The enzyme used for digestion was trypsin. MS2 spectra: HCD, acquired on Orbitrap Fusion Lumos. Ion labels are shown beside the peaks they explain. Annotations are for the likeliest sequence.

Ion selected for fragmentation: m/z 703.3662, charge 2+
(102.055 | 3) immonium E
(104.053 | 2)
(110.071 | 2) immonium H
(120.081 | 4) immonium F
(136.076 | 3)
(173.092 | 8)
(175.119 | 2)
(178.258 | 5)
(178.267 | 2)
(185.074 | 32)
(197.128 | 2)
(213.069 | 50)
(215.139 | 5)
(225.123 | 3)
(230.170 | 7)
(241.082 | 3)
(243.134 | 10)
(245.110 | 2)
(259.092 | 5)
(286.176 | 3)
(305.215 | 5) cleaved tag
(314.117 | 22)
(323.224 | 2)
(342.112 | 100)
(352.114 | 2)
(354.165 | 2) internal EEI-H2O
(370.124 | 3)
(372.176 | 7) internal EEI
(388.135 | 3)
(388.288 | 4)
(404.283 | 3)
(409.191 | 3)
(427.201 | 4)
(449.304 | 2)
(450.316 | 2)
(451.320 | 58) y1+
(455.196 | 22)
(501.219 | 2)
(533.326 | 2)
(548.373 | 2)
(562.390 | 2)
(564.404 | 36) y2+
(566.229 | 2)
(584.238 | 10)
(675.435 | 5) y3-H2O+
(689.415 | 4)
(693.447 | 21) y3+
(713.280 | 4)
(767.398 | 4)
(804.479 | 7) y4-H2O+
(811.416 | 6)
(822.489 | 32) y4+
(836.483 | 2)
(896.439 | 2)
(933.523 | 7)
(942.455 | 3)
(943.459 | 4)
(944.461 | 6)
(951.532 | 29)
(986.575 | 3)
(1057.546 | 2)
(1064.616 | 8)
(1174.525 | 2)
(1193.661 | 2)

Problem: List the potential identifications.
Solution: SPDFHEEIK[TMTpro]
Confidence: high

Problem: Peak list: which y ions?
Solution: y1, y2, y3 and y4.